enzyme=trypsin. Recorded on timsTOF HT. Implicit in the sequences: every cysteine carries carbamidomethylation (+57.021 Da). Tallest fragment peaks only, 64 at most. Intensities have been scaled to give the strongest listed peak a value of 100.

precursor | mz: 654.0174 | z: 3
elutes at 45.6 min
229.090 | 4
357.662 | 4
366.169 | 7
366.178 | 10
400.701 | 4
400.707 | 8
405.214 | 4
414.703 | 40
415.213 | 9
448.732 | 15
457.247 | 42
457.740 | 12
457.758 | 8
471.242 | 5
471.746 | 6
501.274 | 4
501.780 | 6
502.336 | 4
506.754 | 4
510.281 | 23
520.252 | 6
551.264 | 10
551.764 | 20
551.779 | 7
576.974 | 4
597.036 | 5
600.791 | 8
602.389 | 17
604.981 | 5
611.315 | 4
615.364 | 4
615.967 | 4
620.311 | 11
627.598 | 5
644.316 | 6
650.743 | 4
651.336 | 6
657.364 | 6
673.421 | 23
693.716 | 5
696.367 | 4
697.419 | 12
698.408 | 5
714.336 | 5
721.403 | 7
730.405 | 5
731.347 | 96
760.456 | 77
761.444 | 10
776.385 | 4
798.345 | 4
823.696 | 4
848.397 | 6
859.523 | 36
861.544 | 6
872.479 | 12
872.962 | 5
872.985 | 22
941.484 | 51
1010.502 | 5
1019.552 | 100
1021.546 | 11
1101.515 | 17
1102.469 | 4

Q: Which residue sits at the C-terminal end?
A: Lysine [K].

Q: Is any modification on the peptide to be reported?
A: No, there is none to report.

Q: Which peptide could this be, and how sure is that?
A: SEFRPNPICVSATQIIK (confidence 99%)

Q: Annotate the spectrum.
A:
b6-NH3^2+ 357.662
b6^2+ 366.178
b7^2+ 414.703
b8^2+ 471.242
y9-H2O^2+ 501.274
y9^2+ 510.281
b4 520.252
b9^2+ 551.264
b10^2+ 600.791
y5 602.389
b11^2+ 644.316
y6 673.421
b6 731.347
y7 760.456
y8 859.523
y15^2+ 872.479
y15^2+ isotope 872.985
b8 941.484
y9 1019.552
b9 1101.515

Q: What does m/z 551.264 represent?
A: m/z 551.264 is identified as b9^2+, representing the first 9 residues (SEFRPNPIC), charge 2+.

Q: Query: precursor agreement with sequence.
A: m/z calculated: 654.0155. Resulting error: +2.8 ppm.

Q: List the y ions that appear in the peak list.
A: y5, y6, y7, y8, y9 and y15.

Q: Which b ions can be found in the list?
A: b4, b6, b7, b8, b9, b10 and b11.